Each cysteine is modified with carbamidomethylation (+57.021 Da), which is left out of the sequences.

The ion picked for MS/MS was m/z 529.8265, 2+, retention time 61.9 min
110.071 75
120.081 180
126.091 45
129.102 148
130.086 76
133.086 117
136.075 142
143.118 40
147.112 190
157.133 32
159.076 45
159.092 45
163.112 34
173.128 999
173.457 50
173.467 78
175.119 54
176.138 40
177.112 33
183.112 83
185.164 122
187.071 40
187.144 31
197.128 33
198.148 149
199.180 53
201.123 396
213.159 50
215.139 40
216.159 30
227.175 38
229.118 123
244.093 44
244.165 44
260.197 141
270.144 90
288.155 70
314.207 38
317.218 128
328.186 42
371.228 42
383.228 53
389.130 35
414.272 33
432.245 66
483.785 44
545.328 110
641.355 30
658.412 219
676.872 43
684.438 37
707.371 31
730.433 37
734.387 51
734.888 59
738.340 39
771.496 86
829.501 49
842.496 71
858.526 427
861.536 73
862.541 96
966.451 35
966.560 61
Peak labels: 147.112 [y1], 260.197 [y2], 317.218 [y3], 432.245 [y4], 545.328 [y5], 658.412 [y6], 771.496 [y7], 858.526 [y8], 201.123 [b2], 288.155 [b3], 129.102 [y1-H2O], 130.086 [y1-NH3], 183.112 [b2-H2O], 270.144 [b3-H2O], 383.228 [b4-H2O], 173.128 [a2], 199.180 [IL-CO internal], 227.175 [IL internal], 229.118 [ID internal], 314.207 [LSI internal]
Peptide call: SLSILIDGLK 99%
PTMs: none; Chemical formula: C48H87N11O15; Monoisotopic mass: 1057.6383 Da; Precursor mass error: +0.1 ppm; Measured neutral mass: 1057.638 Da

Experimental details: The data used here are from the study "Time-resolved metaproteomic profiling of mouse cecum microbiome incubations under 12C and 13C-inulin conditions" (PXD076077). The protease used was trypsin. Instrument: Orbitrap Fusion; fragmentation: HCD.